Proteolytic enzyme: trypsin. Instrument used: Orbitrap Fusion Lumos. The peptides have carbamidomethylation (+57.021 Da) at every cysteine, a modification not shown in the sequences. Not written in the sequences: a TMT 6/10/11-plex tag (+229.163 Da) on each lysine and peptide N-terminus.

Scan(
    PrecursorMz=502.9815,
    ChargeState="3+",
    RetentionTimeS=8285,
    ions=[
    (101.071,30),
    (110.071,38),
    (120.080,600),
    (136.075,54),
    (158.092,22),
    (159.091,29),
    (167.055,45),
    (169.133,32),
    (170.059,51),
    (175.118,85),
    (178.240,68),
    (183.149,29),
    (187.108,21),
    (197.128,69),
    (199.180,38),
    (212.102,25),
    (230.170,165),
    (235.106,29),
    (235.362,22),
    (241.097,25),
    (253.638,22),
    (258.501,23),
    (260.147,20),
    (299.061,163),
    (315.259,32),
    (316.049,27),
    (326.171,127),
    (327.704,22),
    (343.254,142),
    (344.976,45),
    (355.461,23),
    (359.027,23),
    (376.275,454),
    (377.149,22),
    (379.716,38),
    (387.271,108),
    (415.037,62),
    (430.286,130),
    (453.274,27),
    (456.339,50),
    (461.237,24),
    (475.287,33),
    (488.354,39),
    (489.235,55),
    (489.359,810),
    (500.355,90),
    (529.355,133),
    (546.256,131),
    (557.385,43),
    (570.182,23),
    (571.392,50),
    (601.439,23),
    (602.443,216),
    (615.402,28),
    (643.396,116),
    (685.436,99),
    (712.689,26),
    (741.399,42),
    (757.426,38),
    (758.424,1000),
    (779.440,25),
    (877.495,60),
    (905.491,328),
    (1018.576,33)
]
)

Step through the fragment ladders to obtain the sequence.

The precursor sits at m/z 502.9815 with charge 3+, so the neutral mass is 1505.923 Da.

y ladder from the C-terminus, baseline water + proton = 19.018:
y1 376.275: +357.257 = K(+229.16)
y2 489.359: +113.084 = L/I
y3 602.443: +113.084 = L/I
Whole peptide (MH+) minus the last y ion: 904.49 = residues left unassigned

The b-ion series, read from the N-terminus, with a start of 1.007 (one proton):
b1 343.254: +342.247 = L/I with the terminal +229.16
b2 430.286: +87.032 = S
b3 529.355: +99.069 = V
b4 643.396: +114.041 = N
b5 758.424: +115.028 = D
b6 905.491: +147.067 = F
b7 1018.576: +113.085 = L/I
(MH+ - H2O) less the final b ion: 470.34 = a gap that fits K(+229.16) + L/I (order open)

This spectrum was matched to ISVNDFIIK, which has a computed mass of 1505.922 Da. The masses do not tell L from I, so that choice is not read from the ladders.

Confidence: very strong, 99%
Labelled peaks:
120.080 → Imm-F
187.108 → SV internal
230.170 → intact tag
315.259 → a1
343.254 → b1
376.275 → y1
430.286 → b2
489.359 → y2
529.355 → b3
602.443 → y3
615.402 → a4
643.396 → b4
741.399 → b5-NH3
758.424 → b5
877.495 → a6
905.491 → b6
1018.576 → b7